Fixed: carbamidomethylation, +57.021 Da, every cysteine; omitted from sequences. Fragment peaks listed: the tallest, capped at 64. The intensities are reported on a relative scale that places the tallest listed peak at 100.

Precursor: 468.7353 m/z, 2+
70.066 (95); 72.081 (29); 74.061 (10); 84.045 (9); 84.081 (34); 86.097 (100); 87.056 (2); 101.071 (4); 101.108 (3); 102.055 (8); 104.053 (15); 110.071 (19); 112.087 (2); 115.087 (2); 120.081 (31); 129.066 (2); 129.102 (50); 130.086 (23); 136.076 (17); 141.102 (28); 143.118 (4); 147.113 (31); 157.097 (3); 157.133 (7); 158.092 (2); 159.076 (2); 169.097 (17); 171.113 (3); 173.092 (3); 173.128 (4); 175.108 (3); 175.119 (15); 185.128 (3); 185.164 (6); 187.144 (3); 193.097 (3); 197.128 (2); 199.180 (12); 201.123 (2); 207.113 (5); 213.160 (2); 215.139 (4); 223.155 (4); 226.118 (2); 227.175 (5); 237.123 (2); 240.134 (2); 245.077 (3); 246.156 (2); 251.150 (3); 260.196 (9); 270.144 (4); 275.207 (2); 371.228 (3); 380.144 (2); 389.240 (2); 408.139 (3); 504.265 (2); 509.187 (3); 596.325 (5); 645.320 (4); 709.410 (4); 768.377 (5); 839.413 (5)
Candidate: PATYDEIK
Probability correct: 0.99
Modified residues: none | Calculated mass: 935.4600 Da | Precursor mass error: -4.2 ppm | Share of listed intensity explained: 67% | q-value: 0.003 | Protein match: Glyceraldehyde-3-phosphate dehydrogenase (Cthe_0137, A3DBP9) | Residues: 251-258 | Observed mass: 935.456 Da
Annotation: y1 (147.11); y2 (260.20); y3 (389.24); y4 (504.27); y6 (768.38); y7 (839.41); b2 (169.10); b3 (270.14); y1-H2O (129.10); y1-NH3 (130.09); y3-H2O (371.23); a2 (141.10); int. AT (173.09); int. DE (245.08); int. TYD (380.14); int. YDE (408.14); int. TYDE (509.19); immonium P (70.07); immonium T (74.06); immonium E-H2O (84.05); immonium K-NH3 (84.08); immonium L/I (86.10); immonium K (101.11); immonium E (102.06); immonium Y (136.08)

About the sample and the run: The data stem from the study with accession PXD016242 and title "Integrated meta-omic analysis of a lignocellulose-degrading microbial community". Recorded for this sample: organism: SEM1b microbial consortium (Ruminiclostridium thermocellum, Coprothermobacter proteolyticus, Methanothermobacter thermautotrophicus and others); material: cells from culture; medium: spruce cellulose medium; time: 13 h. The peptides come from proteins digested with trypsin. The fragmentation method was HCD, and the measurements were made on Q Exactive.